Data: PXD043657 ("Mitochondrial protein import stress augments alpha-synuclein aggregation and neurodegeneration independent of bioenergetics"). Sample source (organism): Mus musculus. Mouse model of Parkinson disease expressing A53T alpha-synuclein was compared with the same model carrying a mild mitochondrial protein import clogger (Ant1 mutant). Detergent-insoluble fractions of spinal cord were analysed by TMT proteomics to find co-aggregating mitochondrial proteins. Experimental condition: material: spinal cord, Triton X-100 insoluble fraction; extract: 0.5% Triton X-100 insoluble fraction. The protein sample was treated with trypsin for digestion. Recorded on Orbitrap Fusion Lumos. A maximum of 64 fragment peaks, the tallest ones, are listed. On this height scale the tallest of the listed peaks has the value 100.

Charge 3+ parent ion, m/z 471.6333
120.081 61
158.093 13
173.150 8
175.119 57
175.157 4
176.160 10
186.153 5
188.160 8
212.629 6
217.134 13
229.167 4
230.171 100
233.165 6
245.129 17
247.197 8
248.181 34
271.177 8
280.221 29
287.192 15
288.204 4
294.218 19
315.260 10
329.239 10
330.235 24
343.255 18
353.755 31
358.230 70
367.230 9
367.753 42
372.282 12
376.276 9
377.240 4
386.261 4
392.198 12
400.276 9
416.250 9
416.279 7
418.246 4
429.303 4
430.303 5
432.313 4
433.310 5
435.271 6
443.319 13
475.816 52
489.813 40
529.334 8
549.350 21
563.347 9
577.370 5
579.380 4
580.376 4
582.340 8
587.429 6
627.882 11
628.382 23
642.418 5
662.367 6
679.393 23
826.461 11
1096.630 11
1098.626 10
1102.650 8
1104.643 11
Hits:
- (+229.16)-K(+229.16)FPFFLR | 99%
Modified residues: a TMT 6/10/11-plex tag on the N-terminus and a TMT 6/10/11-plex tag on K1 | Formula: C66[13C]8H111N13[15N]2O12 | Calculated mass: 1411.8746 Da | Precursor mass error: +2.5 ppm | Explained intensity: 42% | Bond coverage: 6 of 6 | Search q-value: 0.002 | Order not shown by the fragments: none
Marked peaks:
y1: 175.12
y2: 288.20
y3: 435.27
y4: 582.34
y5: 679.39
y6: 826.46
b1: 587.43
b1²⁺: 294.22
b2²⁺: 367.75
b3²⁺: 416.28
b4²⁺: 489.81
b5²⁺: 563.35
y1-NH3: 158.09
y2-NH3: 271.18
y3-NH3: 418.25
y5-NH3: 662.37
int FPF: 392.20
imm. F: 120.08
cleaved tag: 230.17